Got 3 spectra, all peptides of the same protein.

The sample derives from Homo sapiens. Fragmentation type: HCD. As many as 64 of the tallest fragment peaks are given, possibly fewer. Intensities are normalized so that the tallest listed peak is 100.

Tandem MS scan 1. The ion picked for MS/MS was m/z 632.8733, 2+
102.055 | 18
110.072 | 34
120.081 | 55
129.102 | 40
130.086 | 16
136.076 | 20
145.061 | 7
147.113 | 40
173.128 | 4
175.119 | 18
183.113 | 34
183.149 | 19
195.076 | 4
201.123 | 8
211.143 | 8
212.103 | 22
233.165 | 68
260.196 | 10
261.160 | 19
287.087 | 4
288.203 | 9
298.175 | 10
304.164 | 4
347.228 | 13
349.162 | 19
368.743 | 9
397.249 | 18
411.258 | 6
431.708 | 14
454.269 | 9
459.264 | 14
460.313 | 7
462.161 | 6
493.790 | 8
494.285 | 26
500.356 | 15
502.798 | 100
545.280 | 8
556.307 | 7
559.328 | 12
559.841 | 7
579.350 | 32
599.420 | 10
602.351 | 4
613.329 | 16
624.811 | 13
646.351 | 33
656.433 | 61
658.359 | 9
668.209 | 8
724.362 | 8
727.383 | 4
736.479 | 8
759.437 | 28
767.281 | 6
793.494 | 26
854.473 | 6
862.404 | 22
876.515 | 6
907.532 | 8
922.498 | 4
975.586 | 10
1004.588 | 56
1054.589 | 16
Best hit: FLPNHPVISLK - 0.99
What each peak is:
* 110.072 = immonium H
* 120.081 = immonium F
* 129.102 = y1-H2O
* 130.086 = y1-NH3
* 147.113 = y1
* 173.128 = int. IS-CO
* 183.113 = int. IS-H2O
* 201.123 = int. IS
* 212.103 = int. PN
* 233.165 = a2
* 260.196 = y2
* 261.160 = b2
* 347.228 = y3
* 349.162 = int. PNH
* 397.249 = y7^2
* 454.269 = y8^2
* 460.313 = y4
* 493.790 = y9-H2O^2
* 494.285 = y9-NH3^2
* 502.798 = y9^2
* 545.280 = int. PNHPV
* 656.433 = y6
* 793.494 = y7
* 907.532 = y8
* 1004.588 = y9
Likely interfering peptide: PLSLIQGPPGTGK (2+, m/z 632.87): b2 211.143, b3 298.175, b4 411.258, y6 556.307, y7 613.329, y9 854.473, y11 1054.589

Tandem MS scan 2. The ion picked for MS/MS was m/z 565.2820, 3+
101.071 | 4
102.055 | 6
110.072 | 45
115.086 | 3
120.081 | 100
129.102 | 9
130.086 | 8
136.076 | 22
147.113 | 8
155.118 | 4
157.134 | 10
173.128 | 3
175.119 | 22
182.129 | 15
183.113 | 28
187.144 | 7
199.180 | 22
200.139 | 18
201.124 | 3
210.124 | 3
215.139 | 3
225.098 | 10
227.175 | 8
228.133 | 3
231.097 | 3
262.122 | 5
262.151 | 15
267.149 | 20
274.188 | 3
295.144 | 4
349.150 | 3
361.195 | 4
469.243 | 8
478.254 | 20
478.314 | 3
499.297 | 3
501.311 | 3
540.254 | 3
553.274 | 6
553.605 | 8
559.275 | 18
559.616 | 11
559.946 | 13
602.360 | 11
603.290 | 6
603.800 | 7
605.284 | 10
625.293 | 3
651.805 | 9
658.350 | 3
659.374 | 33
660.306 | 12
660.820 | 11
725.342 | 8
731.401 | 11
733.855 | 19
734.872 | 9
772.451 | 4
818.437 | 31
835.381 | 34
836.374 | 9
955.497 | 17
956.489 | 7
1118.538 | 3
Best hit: QVFNSYHSETNIVR - 0.99
What each peak is:
* 101.071 = a1
* 102.055 = immonium E
* 110.072 = immonium H
* 120.081 = immonium F
* 136.076 = immonium Y
* 175.119 = y1
* 200.139 = a2
* 210.124 = b2-H2O
* 225.098 = int. HS
* 228.133 = b2
* 231.097 = int. ET
* 274.188 = y2
* 349.150 = int. FNS
* 469.243 = y8-H2O^2
* 478.254 = y8^2
* 501.311 = y4
* 559.275 = precursor-H2O^3
* 559.616 = precursor-NH3^3
* 559.946 = precursor-NH3^3 M+1
* 602.360 = y5
* 603.290 = y10^2
* 651.805 = y11-NH3^2
* 725.342 = y12-NH3^2
* 731.401 = y6
* 733.855 = y12^2
* 818.437 = y7
* 955.497 = y8
* 1118.538 = y9

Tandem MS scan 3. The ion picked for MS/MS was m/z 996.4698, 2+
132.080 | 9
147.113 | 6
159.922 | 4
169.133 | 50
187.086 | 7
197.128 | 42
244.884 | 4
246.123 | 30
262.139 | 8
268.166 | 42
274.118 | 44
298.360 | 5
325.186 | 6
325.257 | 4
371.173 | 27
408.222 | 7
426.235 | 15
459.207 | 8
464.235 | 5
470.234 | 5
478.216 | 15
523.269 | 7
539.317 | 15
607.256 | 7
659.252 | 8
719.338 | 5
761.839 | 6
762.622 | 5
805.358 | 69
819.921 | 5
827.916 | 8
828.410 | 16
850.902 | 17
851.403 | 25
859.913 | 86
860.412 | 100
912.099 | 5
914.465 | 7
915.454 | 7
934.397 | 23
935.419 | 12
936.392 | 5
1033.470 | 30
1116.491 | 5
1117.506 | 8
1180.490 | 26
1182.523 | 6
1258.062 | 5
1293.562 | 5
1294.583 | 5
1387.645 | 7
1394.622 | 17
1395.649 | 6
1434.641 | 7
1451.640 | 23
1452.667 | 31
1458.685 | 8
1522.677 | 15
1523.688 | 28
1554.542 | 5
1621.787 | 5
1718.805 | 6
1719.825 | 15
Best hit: SWPVAGTLM[Oxidation]VEPTESEDK - 0.99
What each peak is:
* 147.113 = y1
* 169.133 = int. PV-CO
* 197.128 = int. PV
* 246.123 = a2
* 262.139 = y2
* 268.166 = int. PVA
* 274.118 = b2
* 325.186 = int. PVAG
* 371.173 = b3
* 426.235 = int. PVAGT
* 470.234 = b4
* 478.216 = y4
* 523.269 = b5-H2O
* 539.317 = int. PVAGTL
* 607.256 = y5
* 659.252 = int. PTESED
* 761.839 = y14^2
* 805.358 = y7
* 827.916 = y16-CH4SO^2
* 850.902 = y16-H2O^2
* 851.403 = y16-NH3^2
* 859.913 = y16^2
* 860.412 = y16^2 M+1
* 934.397 = y8
* 1033.470 = y9
* 1180.490 = y10
* 1293.562 = y11
* 1394.622 = y12
* 1434.641 = y13-NH3
* 1451.640 = y13
* 1458.685 = y14-CH4SO
* 1522.677 = y14
* 1523.688 = y14 M+1
* 1621.787 = y15
* 1718.805 = y16

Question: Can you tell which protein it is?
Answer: Glycine dehydrogenase (decarboxylating), mitochondrial (GLDC, P23378).

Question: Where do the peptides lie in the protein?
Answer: QVFNSYHSETNIVR (523-536), FLPNHPVISLK (779-789), SWPVAGTLMVEPTESEDK (896-913).

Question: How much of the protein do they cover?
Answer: Of the 1020 residues in the protein, the peptides cover 43, or 4%.